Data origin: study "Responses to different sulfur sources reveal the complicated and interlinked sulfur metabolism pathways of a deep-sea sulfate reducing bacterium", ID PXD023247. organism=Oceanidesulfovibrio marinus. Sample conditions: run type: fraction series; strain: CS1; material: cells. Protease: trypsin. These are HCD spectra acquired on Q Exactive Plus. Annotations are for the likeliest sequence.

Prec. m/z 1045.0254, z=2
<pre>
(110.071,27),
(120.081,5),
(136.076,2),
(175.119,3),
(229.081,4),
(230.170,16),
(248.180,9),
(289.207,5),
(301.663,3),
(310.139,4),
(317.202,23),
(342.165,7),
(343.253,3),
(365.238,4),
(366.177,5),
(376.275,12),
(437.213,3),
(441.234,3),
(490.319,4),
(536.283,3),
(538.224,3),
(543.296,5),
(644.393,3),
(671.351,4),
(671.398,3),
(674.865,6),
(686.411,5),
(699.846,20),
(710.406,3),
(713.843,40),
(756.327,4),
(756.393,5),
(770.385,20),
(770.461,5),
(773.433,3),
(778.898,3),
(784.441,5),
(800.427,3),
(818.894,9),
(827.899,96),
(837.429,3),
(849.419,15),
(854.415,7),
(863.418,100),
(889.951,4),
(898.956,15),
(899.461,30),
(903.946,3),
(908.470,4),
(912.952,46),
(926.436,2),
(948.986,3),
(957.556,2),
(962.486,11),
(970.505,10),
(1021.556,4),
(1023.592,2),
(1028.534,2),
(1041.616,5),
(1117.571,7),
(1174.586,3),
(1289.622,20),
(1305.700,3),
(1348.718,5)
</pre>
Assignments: 800.43 y7 | 317.20 b1 | 543.30 b3 | 671.35 b4 | 784.44 b5 | 899.46 b6 | 970.51 b7 | 1117.57 b8 | 1174.59 b9 | 1289.62 b10 | 713.84 b11(2+) | 770.39 b12(2+) | 827.90 b13(2+) | 863.42 b14(2+) | 912.95 b15(2+) | 962.49 b16(2+) | 818.89 b13-18(2+) | 854.42 b14-18(2+) | 903.95 b15-18(2+) | 289.21 a1 | 366.18 internal DHL | 437.21 internal HLDA | 110.07 imm H | 120.08 imm F | 230.17 whole tag
What it could be:
1. [TMT6plex]-SPEQLDAFGDHLDAVVF	99%
Calculated mass: 2088.0367 Da | Bond coverage: 15 of 16 | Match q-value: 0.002 | Protein's organism: Oceanidesulfovibrio marinus | Neutral mass: 2088.036 Da | Order taken from the database: P2-E3